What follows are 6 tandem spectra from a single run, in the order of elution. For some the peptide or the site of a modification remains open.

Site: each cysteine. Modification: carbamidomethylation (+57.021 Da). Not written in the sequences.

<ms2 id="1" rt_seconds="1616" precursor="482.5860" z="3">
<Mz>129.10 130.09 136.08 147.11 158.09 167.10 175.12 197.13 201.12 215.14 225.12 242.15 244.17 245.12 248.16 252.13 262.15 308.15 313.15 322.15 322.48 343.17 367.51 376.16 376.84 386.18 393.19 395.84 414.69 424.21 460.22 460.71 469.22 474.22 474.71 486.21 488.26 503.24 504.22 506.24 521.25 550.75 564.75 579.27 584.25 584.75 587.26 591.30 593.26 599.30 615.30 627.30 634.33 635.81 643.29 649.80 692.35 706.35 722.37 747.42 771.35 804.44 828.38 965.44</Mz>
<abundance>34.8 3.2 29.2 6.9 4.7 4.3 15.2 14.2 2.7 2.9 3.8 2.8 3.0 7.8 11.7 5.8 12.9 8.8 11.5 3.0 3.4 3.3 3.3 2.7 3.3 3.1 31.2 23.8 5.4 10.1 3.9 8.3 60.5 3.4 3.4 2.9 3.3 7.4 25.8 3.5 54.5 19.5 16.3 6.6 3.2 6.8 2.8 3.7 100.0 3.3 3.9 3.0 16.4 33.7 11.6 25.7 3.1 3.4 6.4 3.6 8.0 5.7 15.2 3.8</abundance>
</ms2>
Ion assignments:
- 129.10: y1-H2O
- 130.09: y1-NH3
- 147.11: y1
- 225.12: b2-NH3
- 242.15: b2
- 248.16: y2
- 591.30: y5
Best hit: QLEVKQEDLN[Deamidated]TK
Chance of being right: 30%
Runners-up: something unlisted (70%)

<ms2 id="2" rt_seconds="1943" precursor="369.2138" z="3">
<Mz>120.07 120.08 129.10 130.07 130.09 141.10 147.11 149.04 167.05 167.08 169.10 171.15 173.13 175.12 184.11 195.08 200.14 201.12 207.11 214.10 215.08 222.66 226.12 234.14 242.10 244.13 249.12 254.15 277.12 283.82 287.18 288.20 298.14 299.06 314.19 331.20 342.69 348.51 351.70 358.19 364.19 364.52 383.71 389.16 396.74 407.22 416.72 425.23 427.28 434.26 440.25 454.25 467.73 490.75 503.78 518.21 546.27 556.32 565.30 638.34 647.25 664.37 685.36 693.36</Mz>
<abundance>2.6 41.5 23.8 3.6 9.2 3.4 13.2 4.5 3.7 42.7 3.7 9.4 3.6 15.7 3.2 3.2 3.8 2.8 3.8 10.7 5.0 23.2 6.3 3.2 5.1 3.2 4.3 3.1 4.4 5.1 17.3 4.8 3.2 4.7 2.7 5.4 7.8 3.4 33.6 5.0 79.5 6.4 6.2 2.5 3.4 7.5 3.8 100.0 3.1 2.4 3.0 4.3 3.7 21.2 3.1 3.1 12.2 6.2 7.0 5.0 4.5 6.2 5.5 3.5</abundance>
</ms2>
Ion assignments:
- 129.10: y1-H2O
- 130.09: y1-NH3
- 147.11: y1
- 171.15: a2
- 396.74: y7 2+
- 425.23: b4-NH3
- 434.26: y4
- 454.25: y8 2+
- 503.78: y9 2+
- 565.30: y5
- 664.37: y6
Best hit: VVDKVMTSVK
Chance of being right: 99%
Runners-up: -
Intensity explained: 27%
Peptide ends: one end was not made by the enzyme

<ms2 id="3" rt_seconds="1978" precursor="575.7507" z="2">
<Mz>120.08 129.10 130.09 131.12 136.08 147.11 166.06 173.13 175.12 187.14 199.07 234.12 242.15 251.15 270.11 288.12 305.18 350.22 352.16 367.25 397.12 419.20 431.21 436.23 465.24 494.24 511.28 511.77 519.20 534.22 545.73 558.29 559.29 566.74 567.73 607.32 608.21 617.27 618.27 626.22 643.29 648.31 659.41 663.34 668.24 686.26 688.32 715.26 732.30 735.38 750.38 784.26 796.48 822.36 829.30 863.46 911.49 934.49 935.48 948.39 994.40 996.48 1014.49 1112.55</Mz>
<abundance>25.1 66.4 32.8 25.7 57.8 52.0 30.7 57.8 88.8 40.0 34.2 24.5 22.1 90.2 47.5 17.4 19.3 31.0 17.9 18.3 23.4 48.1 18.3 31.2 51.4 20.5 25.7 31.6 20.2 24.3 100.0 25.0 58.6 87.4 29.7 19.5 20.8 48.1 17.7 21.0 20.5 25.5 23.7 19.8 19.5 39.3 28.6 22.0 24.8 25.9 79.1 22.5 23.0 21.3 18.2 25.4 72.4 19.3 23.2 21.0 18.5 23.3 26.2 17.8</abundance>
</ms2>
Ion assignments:
- 120.08: imm. F
- 175.12: y1
- 251.15: b2
- 350.22: b3
- 352.16: internal-HVD
- 419.20: y3-NH3
- 436.23: y3
- 465.24: b4
- 519.20: y8 2+
- 566.74: precursor-H2O 2+
- 668.24: y5-H2O
- 686.26: y5
- 715.26: b6
- 784.26: y6-NH3
Best hit: IHVDPDNFR + a calcium ion in place of two protons (+37.947 Da) (site open)
Chance of being right: 85%
Runners-up: LHVDPDNFR, carrying a calcium ion in place of two protons (+37.947 Da) at an undetermined site (5%)
The sequence fits with Ile and with Leu.

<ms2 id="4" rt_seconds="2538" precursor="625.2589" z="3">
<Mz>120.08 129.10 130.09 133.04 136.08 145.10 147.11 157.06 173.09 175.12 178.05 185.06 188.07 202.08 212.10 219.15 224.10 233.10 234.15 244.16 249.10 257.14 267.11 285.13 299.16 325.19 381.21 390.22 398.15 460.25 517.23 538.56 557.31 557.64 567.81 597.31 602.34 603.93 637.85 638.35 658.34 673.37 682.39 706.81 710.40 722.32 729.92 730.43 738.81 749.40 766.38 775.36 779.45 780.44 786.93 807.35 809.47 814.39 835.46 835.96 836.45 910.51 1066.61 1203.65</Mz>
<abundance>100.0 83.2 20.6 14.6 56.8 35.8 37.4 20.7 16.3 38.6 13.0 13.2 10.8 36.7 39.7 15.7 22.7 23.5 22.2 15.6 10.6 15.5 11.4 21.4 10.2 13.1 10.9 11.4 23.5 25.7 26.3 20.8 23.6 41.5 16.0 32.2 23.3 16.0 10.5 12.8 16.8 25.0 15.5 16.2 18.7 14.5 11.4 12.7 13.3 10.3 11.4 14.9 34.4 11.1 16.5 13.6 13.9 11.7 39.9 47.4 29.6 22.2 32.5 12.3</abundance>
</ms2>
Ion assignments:
- 120.08: imm. F
- 129.10: y1-H2O
- 130.09: y1-NH3
- 133.04: imm. C(cam)
- 136.08: imm. Y
- 147.11: y1
- 233.10: a2
- 234.15: y2
- 381.21: y3
- 398.15: b3
- 538.56: y12 3+
- 603.93: precursor-CH4SO 3+
- 706.81: y11-CH4SO 2+
- 722.32: y6
- 738.81: y11 2+
- 807.35: y12 2+
Best hit: MEHFYCFHGHM[Oxidation]FSK
Chance of being right: 75%
Runners-up: something unlisted (25%)

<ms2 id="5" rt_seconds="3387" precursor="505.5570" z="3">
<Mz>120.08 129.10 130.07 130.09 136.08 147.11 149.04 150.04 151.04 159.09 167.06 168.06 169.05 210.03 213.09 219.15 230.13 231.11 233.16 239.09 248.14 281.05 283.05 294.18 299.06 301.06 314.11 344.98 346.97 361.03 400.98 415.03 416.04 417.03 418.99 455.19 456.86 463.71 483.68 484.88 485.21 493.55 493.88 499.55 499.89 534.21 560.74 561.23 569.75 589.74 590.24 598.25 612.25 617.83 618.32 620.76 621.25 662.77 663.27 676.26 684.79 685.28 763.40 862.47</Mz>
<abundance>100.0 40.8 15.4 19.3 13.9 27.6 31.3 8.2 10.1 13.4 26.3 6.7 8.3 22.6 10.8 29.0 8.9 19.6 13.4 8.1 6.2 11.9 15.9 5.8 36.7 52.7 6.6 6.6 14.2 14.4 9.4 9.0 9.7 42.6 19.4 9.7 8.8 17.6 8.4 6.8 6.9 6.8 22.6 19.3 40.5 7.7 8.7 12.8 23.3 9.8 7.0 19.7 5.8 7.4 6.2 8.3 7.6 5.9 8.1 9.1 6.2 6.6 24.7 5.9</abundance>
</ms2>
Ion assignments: none
Best hit: no confident match

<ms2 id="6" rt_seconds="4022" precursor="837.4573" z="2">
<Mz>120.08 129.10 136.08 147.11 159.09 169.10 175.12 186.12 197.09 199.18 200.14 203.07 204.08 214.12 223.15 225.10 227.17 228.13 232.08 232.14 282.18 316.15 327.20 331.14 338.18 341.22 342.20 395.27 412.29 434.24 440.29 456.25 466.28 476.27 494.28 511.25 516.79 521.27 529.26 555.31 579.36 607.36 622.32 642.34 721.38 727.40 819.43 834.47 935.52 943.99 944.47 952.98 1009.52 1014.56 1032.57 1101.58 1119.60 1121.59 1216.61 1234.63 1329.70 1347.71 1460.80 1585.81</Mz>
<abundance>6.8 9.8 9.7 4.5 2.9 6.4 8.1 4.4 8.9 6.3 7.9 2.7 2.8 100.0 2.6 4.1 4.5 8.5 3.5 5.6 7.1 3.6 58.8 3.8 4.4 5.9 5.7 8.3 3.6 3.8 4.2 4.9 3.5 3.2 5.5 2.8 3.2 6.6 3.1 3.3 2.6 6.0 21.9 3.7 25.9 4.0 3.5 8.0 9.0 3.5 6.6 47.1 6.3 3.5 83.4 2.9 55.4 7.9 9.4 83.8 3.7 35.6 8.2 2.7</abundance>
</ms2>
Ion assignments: none
Best hit: no confident match

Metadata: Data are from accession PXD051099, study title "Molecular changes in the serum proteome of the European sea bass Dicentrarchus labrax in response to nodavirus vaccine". Taxonomy: Dicentrarchus labrax. The study characterises the serum proteome of European sea bass by shotgun proteomics and compares serum from fish vaccinated against red-spotted grouper nervous necrosis nodavirus (RGNNV) with serum from unvaccinated fish. Experimental condition: material: blood serum. The digestion used trypsin. Data acquired on Orbitrap Exploris 480.